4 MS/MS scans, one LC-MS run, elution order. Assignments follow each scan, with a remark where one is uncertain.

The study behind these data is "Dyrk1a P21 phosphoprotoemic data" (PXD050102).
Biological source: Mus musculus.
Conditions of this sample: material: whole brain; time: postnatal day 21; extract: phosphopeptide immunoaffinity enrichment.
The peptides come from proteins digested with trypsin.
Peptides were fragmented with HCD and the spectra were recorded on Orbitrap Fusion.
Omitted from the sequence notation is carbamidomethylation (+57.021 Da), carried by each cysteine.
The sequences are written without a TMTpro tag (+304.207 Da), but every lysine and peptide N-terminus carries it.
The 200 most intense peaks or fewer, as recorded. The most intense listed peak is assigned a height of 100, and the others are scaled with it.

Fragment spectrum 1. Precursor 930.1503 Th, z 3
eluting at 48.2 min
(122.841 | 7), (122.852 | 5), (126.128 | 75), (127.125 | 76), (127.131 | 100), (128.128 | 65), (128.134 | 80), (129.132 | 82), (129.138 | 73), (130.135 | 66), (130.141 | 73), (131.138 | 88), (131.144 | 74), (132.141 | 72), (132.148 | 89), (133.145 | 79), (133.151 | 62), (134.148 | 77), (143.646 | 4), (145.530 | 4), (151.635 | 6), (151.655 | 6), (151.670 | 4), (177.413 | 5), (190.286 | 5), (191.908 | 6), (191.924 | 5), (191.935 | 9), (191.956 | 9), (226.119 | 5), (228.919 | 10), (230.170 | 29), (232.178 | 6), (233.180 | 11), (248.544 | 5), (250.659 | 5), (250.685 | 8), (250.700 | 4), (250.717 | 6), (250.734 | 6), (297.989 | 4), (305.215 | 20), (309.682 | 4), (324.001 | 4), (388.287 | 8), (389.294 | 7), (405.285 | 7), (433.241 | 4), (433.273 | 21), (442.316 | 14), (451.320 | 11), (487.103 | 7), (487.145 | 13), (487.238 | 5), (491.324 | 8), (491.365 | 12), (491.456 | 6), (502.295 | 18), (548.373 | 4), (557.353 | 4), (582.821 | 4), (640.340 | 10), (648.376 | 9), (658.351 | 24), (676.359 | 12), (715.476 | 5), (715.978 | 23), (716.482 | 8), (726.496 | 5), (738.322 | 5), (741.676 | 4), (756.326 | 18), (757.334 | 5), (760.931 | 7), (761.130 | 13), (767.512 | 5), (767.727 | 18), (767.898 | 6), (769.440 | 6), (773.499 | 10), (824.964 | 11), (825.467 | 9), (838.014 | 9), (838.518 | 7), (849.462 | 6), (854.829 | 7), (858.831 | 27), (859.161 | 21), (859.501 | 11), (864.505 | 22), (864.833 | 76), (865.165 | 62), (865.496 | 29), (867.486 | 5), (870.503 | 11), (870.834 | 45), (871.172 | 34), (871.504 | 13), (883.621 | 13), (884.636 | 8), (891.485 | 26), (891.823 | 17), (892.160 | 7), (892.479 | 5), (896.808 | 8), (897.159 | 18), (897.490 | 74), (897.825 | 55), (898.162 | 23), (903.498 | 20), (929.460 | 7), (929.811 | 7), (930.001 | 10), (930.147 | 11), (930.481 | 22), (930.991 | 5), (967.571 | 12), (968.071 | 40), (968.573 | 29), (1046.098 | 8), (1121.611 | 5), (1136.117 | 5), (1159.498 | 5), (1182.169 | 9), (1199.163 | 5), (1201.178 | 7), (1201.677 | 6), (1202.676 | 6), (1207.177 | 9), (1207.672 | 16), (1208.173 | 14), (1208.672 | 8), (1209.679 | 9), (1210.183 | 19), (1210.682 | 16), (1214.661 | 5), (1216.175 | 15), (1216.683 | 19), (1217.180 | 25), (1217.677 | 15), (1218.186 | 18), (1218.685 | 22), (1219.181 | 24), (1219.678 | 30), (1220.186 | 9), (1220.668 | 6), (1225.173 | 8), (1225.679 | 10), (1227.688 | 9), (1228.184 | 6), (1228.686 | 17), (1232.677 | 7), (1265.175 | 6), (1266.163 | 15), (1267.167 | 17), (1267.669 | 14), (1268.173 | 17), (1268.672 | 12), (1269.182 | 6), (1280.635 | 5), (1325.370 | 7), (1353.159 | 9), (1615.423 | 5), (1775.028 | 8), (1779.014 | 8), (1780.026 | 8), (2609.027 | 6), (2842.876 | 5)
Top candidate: QS(+79.97)SS(+79.97)PYEDKDKK (good); alternatively QS(+79.97)S(+79.97)SPYEDKDKK (speculative)
The doubt is over which residue is modified.
Cleavages seen: 7 of 11
Residues whose order the peaks leave open: S2-S4, P5-Y6, K9-D10
Labelled peaks under the best match: [(126.128, "reporter"), (127.125, "reporter"), (127.131, "reporter"), (128.128, "reporter"), (128.134, "reporter"), (129.132, "reporter"), (129.138, "reporter"), (130.135, "reporter"), (130.141, "reporter"), (131.138, "reporter"), (131.144, "reporter"), (132.141, "reporter"), (132.148, "reporter"), (133.145, "reporter"), (133.151, "reporter"), (134.148, "reporter"), (305.215, "tag ion"), (433.273, "b1"), (442.316, "y2++"), (451.320, "y1"), (502.295, "b2-H3PO4"), (715.978, "y4++"), (716.482, "y4++ isotope"), (756.326, "b4-H3PO4"), (757.334, "b4-H3PO4 isotope"), (773.499, "y5++"), (838.014, "y6++"), (838.518, "y6++ isotope"), (883.621, "y2"), (897.490, "precursor-H3PO4+++"), (897.825, "precursor-H3PO4+++ isotope"), (898.162, "precursor-H3PO4+++ 2nd isotope"), (930.147, "precursor+++"), (930.481, "precursor+++ isotope"), (968.071, "y8++"), (968.573, "y8++ isotope"), (1046.098, "y10-H3PO4++")]

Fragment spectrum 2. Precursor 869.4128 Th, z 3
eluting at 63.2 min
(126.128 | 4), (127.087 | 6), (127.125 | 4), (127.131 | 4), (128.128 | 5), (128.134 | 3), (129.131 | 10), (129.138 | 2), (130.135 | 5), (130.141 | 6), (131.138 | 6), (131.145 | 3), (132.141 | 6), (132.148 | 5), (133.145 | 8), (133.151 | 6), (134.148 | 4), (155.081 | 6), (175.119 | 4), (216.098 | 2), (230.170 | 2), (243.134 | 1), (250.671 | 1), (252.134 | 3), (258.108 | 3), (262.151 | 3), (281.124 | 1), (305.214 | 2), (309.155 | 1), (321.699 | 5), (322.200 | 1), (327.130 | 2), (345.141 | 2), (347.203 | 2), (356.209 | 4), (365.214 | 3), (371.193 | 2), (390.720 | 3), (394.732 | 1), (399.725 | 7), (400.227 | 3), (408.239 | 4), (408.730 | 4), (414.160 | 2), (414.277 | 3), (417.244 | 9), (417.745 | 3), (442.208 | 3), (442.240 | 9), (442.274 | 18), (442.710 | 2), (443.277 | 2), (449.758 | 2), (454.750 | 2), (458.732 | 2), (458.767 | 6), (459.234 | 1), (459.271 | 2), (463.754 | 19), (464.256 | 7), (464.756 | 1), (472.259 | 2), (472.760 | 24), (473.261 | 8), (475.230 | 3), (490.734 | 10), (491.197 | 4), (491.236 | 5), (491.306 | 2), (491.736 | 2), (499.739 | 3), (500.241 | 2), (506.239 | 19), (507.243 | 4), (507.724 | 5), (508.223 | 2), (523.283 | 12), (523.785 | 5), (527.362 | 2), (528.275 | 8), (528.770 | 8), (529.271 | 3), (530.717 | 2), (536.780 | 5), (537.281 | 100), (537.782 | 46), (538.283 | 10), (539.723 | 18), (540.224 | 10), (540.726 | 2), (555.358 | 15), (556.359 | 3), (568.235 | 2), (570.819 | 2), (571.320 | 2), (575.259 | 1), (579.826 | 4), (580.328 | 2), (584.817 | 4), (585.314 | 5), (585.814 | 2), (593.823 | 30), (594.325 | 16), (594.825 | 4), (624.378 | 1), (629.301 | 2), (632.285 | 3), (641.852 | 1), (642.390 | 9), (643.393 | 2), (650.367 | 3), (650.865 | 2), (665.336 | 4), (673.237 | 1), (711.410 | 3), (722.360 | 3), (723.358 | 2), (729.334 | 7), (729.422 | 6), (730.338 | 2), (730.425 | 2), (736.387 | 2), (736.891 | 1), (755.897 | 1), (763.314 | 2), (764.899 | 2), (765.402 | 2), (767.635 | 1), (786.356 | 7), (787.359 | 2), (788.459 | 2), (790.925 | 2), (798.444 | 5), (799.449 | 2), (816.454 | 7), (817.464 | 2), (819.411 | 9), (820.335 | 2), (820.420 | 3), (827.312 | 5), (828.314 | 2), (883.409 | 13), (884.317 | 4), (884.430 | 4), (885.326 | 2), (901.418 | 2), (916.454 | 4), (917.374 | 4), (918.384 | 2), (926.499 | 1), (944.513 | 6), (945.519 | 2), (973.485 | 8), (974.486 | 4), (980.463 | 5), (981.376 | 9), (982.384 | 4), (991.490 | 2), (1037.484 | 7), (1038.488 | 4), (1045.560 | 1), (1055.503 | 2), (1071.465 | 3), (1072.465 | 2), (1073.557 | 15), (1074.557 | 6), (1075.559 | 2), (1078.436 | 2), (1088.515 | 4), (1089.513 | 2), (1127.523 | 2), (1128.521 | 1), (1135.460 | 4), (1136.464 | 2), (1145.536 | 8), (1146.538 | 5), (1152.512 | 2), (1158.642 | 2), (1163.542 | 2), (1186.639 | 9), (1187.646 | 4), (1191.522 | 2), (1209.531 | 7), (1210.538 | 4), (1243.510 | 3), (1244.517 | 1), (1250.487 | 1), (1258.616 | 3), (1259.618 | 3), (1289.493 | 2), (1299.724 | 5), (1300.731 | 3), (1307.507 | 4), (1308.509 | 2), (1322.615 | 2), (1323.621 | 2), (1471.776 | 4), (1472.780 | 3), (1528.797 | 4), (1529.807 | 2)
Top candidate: HISSSQELLGDGPPGPGS(+79.97)PM(+15.99)SR (firm)
Cleavages seen: 18 of 21
Residues whose order the peaks leave open: P14-G15, P16-G17, P19-M20
Labelled peaks: [(126.128, "reporter"), (127.087, "GP-CO internal"), (127.125, "reporter"), (127.131, "reporter"), (128.128, "reporter"), (128.134, "reporter"), (129.131, "reporter"), (129.138, "reporter"), (130.135, "reporter"), (130.141, "reporter"), (131.138, "reporter"), (131.145, "reporter"), (132.141, "reporter"), (132.148, "reporter"), (133.145, "reporter"), (133.151, "reporter"), (134.148, "reporter"), (155.081, "GP internal"), (175.119, "y1"), (216.098, "SQ internal"), (243.134, "EL internal"), (252.134, "GPP internal"), (258.108, "QE internal"), (262.151, "y2"), (305.214, "tag ion"), (309.155, "GPPG internal"), (321.699, "b3++"), (322.200, "b3++ isotope"), (327.130, "GDGP internal"), (345.141, "SQE internal"), (356.209, "b4-H2O++"), (365.214, "b4++"), (371.193, "QEL internal"), (399.725, "b5-H2O++"), (400.227, "b5-H2O++ isotope"), (408.730, "b5++"), (414.160, "y7++"), (414.277, "a1"), (442.208, "y9-H3PO4++"), (442.240, "y4-CH4SO"), (442.274, "b1"), (442.710, "y9-H3PO4++ isotope"), (443.277, "b1 isotope"), (463.754, "b6-H2O++"), (464.256, "b6-H2O++ isotope"), (464.756, "b6-H2O++ 2nd isotope"), (472.760, "b6++"), (473.261, "b6++ isotope"), (490.734, "y10-H3PO4++"), (491.197, "y9++"), (491.236, "y10-H3PO4++ isotope"), (491.736, "y10-H3PO4++ 2nd isotope"), (506.239, "y4"), (507.243, "y4 isotope"), (507.724, "y10-CH4SO++"), (508.223, "y10-CH4SO++ isotope"), (527.362, "a2"), (528.275, "b7-H2O++"), (528.770, "b7-NH3++"), (529.271, "b7-NH3++ isotope"), (530.717, "y10-H2O++"), (537.281, "b7++"), (537.782, "b7++ isotope"), (538.283, "b7++ 2nd isotope"), (539.723, "y10++"), (540.224, "y10++ isotope"), (540.726, "y10++ 2nd isotope"), (555.358, "b2"), (556.359, "b2 isotope"), (568.235, "y11++"), (575.259, "y5-H3PO4"), (584.817, "b8-H2O++"), (585.314, "b8-NH3++"), (585.814, "b8-NH3++ isotope"), (593.823, "b8++"), (594.325, "b8++ isotope"), (594.825, "b8++ 2nd isotope"), (624.378, "b3-H2O"), (632.285, "y6-H3PO4"), (641.852, "b9-NH3++"), (642.390, "b3"), (643.393, "b3 isotope"), (650.367, "b9++"), (650.865, "b9++ isotope"), (673.237, "y5"), (711.410, "b4-H2O"), (729.334, "y7-H3PO4"), (729.422, "b4"), (730.338, "y7-H3PO4 isotope"), (730.425, "b4 isotope"), (736.387, "b11++"), (736.891, "b11++ isotope"), (755.897, "b12-H2O++"), (763.314, "y7-CH4SO"), (764.899, "b12++"), (765.402, "b12++ isotope"), (786.356, "y8-H3PO4"), (787.359, "y8-H3PO4 isotope"), (788.459, "a5"), (798.444, "b5-H2O"), (799.449, "b5-H2O isotope"), (816.454, "b5"), (817.464, "b5 isotope"), (820.335, "y8-CH4SO"), (827.312, "y7"), (828.314, "y7 isotope"), (883.409, "y9-H3PO4"), (926.499, "b6-H2O"), (944.513, "b6"), (945.519, "b6 isotope"), (980.463, "y10-H3PO4"), (1037.484, "y11-H3PO4"), (1038.488, "y11-H3PO4 isotope"), (1045.560, "a7"), (1071.465, "y11-CH4SO"), (1072.465, "y11-CH4SO isotope"), (1073.557, "b7"), (1074.557, "b7 isotope"), (1075.559, "b7 2nd isotope"), (1078.436, "y10"), (1135.460, "y11"), (1136.464, "y11 isotope"), (1152.512, "y12-H3PO4"), (1158.642, "a8"), (1186.639, "b8"), (1187.646, "b8 isotope"), (1209.531, "y13-H3PO4"), (1210.538, "y13-H3PO4 isotope"), (1243.510, "y13-CH4SO"), (1244.517, "y13-CH4SO isotope"), (1250.487, "y12"), (1289.493, "y13-H2O"), (1299.724, "b9"), (1300.731, "b9 isotope"), (1307.507, "y13"), (1308.509, "y13 isotope"), (1322.615, "y14-H3PO4"), (1323.621, "y14-H3PO4 isotope"), (1471.776, "b11"), (1472.780, "b11 isotope"), (1528.797, "b12"), (1529.807, "b12 isotope")]

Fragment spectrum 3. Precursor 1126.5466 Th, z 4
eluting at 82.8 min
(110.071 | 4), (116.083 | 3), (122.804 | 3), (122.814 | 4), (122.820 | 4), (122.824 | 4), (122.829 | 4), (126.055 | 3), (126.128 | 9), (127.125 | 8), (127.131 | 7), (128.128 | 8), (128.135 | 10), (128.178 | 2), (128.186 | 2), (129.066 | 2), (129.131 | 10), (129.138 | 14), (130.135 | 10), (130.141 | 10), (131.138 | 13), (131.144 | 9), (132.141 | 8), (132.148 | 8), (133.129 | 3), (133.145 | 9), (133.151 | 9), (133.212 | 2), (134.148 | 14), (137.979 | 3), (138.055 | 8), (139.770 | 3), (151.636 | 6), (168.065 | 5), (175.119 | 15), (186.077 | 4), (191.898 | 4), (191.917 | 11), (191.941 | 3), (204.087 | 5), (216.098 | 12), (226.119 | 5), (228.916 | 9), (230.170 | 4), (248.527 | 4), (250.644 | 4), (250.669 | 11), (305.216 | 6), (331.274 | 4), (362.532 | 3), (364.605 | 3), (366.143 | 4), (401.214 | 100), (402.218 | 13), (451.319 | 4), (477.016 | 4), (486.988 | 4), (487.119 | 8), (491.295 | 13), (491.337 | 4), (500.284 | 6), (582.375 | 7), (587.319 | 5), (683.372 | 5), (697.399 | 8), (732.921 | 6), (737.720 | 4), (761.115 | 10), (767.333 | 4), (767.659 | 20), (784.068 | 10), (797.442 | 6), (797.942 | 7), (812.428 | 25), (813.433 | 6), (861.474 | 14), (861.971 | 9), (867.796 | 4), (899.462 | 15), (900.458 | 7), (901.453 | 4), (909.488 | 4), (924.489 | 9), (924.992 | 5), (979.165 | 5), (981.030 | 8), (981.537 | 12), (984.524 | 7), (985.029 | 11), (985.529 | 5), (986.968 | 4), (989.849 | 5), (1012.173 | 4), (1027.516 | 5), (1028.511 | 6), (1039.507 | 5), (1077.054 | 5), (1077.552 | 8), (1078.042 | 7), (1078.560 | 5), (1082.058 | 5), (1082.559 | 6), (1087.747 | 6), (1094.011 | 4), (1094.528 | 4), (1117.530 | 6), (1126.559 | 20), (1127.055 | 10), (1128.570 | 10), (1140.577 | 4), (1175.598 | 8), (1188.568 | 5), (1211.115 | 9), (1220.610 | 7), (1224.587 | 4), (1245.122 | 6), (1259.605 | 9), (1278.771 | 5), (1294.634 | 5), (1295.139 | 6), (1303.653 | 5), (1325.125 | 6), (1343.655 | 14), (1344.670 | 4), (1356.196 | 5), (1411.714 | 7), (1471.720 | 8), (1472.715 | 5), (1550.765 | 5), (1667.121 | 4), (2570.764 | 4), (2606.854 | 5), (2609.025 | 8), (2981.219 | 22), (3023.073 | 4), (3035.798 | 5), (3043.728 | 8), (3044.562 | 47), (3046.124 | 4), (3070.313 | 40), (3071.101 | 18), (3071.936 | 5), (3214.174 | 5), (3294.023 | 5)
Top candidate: KQQGLDDAEQGS(+79.97)LSDDAASVSQIQSQTQSPQSVPER (good); alternatively KQQGLDDAEQGSLS(+79.97)DDAASVSQIQSQTQSPQSVPER (speculative)
The doubt is over which residue is modified.
Cleavages seen: 18 of 35
Residues whose order the peaks leave open: K1-L5, G11-D16, S19-I23, S25-Q26, P30-Q31, P34-E35
Labelled peaks under the best match: [(126.128, "reporter"), (127.125, "reporter"), (127.131, "reporter"), (128.128, "reporter"), (128.135, "reporter"), (129.131, "reporter"), (129.138, "reporter"), (130.135, "reporter"), (130.141, "reporter"), (131.138, "reporter"), (131.144, "reporter"), (132.141, "reporter"), (132.148, "reporter"), (133.145, "reporter"), (133.151, "reporter"), (134.148, "reporter"), (175.119, "y1"), (250.644, "y4++"), (305.216, "tag ion"), (401.214, "y3"), (402.218, "y3 isotope"), (500.284, "y4"), (582.375, "b5++"), (587.319, "y5"), (697.399, "b7++"), (732.921, "b8++"), (797.442, "b9++"), (797.942, "b9++ isotope"), (812.428, "y7"), (813.433, "y7 isotope"), (861.474, "b10++"), (861.971, "b10++ isotope"), (899.462, "y8"), (900.458, "y8 isotope"), (924.489, "b12-H3PO4++"), (924.992, "b12-H3PO4++ isotope"), (981.030, "b13-H3PO4++"), (981.537, "b13-H3PO4++ isotope"), (1027.516, "y9"), (1028.511, "y9 isotope"), (1082.058, "b15-H3PO4++"), (1082.559, "b15-H3PO4++ isotope"), (1126.559, "precursor++++"), (1128.570, "y10"), (1188.568, "b16++"), (1259.605, "b18++"), (1278.771, "b6"), (1343.655, "y12"), (1344.670, "y12 isotope"), (1471.720, "y13"), (1472.715, "y13 isotope")]

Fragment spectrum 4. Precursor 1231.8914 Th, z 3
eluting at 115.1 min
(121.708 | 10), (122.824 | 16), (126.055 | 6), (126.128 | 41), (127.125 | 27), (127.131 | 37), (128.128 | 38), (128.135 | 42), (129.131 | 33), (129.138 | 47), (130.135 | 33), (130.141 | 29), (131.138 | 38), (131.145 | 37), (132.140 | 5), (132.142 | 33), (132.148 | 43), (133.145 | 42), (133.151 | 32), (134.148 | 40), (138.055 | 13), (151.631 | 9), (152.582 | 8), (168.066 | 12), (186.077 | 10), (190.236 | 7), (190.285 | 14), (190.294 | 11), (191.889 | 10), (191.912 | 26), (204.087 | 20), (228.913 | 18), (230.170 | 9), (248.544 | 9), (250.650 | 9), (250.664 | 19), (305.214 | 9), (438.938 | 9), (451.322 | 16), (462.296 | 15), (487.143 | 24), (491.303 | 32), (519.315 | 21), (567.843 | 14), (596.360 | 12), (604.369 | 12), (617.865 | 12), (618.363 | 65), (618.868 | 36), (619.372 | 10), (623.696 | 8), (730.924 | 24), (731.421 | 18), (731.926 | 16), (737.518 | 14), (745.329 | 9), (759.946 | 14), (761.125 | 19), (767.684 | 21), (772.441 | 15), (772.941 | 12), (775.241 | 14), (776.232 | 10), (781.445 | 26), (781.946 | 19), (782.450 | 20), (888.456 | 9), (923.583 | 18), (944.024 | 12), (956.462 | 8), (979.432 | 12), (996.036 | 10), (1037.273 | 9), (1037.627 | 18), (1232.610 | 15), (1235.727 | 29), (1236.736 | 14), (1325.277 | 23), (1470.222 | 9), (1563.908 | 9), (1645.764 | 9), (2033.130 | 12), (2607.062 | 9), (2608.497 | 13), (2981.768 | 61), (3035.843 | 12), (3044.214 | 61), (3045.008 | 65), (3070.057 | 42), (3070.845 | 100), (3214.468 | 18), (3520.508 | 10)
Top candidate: KADNPTPQTPGTSSLS(+79.97)QLGAYGDSEDS(+79.97)DS (speculative); alternatively KADNPTPQTPGTSSLS(+79.97)QLGAYGDS(+79.97)EDSDS (speculative); alternatively KADNPTPQTPGTSSLSQLGAYGDS(+79.97)EDS(+79.97)DS (speculative); alternatively KADNPTPQT(+79.97)PGTSSLSQLGAYGDSEDS(+79.97)DS (speculative)
The doubt is over which residue is modified.
Labelled peaks under the best match: [(126.128, "reporter"), (127.125, "reporter"), (127.131, "reporter"), (128.128, "reporter"), (128.135, "reporter"), (129.131, "reporter"), (129.138, "reporter"), (130.135, "reporter"), (130.141, "reporter"), (131.138, "reporter"), (131.145, "reporter"), (132.140, "reporter"), (132.142, "reporter"), (132.148, "reporter"), (133.145, "reporter"), (133.151, "reporter"), (134.148, "reporter"), (305.214, "tag ion"), (462.296, "b3++"), (519.315, "b4++"), (567.843, "b5++"), (618.363, "b6++"), (618.868, "b6++ isotope"), (619.372, "b6++ 2nd isotope"), (730.924, "b8++"), (731.421, "b8++ isotope"), (731.926, "b8++ 2nd isotope"), (737.518, "b1"), (772.441, "b9-H2O++"), (772.941, "b9-H2O++ isotope"), (781.445, "b9++"), (781.946, "b9++ isotope"), (782.450, "b9++ 2nd isotope"), (923.583, "b3"), (996.036, "b14++"), (1037.627, "b4"), (1235.727, "b6"), (1236.736, "b6 isotope")]